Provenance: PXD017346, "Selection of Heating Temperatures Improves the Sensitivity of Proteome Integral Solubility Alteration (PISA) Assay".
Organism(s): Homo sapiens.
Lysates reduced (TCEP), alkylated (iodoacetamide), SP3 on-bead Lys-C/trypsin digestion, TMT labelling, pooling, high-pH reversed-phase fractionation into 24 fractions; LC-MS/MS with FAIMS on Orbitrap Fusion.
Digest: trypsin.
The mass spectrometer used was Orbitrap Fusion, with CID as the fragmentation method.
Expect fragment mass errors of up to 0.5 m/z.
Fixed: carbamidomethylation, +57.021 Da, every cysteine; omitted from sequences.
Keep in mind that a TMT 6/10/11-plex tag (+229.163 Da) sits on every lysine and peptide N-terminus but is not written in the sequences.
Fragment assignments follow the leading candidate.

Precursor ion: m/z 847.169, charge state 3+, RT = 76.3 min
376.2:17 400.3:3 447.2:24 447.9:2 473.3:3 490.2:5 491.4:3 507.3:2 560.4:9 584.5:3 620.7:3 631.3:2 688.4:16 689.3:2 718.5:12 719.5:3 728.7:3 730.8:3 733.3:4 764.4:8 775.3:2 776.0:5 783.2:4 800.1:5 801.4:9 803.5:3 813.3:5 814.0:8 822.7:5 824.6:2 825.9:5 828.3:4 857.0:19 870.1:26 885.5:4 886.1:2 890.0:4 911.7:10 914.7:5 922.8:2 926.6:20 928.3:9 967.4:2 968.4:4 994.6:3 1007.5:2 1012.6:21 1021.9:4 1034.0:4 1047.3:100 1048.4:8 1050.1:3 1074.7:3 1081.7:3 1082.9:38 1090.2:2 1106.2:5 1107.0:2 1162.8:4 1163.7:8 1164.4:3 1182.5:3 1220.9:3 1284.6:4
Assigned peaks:
376.2 → y1 +K
447.2 → y2 +A
560.4 → y3 +L
688.4 → y4 +Q
801.4 → y5 +L
914.7 → y6 +L
928.3 → y15++
400.3 → b2 +AV
911.7 → b7
1012.6 → b8 +T
870.1 → b15++
926.6 → b16++ +L
1047.3 → b18++ +QL
1082.9 → b19++ +A
994.6 → b8-H2O
689.3 → y4 M+1
Peptide: AVLDGLLTPAECGVLLQLAK (very high, 99%)
Mods: only the fixed ones | Elemental formula: C109[13C]8H201N25[15N]2O32S | Calculated mass: 2538.4861 Da | Explained intensity: 60% | From protein: Prolyl 3-hydroxylase 3 (P3H3, Q8IVL6) | Residues: 467-486 | Organism: Homo sapiens